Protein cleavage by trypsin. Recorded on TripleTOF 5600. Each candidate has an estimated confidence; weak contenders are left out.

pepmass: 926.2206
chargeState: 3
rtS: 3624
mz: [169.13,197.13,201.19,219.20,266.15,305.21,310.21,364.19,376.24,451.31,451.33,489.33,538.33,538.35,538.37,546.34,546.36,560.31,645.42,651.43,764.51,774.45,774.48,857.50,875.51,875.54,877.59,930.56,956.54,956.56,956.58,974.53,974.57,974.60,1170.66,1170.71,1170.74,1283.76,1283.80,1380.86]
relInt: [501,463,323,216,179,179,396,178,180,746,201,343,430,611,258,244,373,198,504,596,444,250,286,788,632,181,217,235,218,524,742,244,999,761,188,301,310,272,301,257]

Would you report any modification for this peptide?
Yes. On the peptide: an iTRAQ 8-plex tag on the N-terminus and an iTRAQ 8-plex tag on K21.

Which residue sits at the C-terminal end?
The residue is lysine (K).

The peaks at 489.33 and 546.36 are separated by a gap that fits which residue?
Observed 57.03, residue mass 57.02, matched to glycine (G).

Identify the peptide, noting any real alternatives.
  [iTRAQ8plex]-ALGVETVPVLIGPVSYLLLSK[iTRAQ8plex] | 99%

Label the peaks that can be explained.
b7 (974.57), b6-H2O (857.50), y1 (451.31), b7-H2O (956.58), b6 (875.51), y2 (538.35), y3 (651.43), b4 (645.42), y4 (764.51), b3 (546.36), b2 (489.33), b9 (1170.71), b10 (1283.80), b5 (774.48), y10 (1380.86), y5 (877.59), b1 (376.24), intact tag (305.21)

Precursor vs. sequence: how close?
Error in ppm: -20.7 (calculated m/z 926.2398).

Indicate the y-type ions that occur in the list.
y1, y2, y3, y4, y5 and y10.

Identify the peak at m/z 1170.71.
Identity of m/z 1170.71: b9 - the first 9 residues (ALGVETVPV), charge 1+.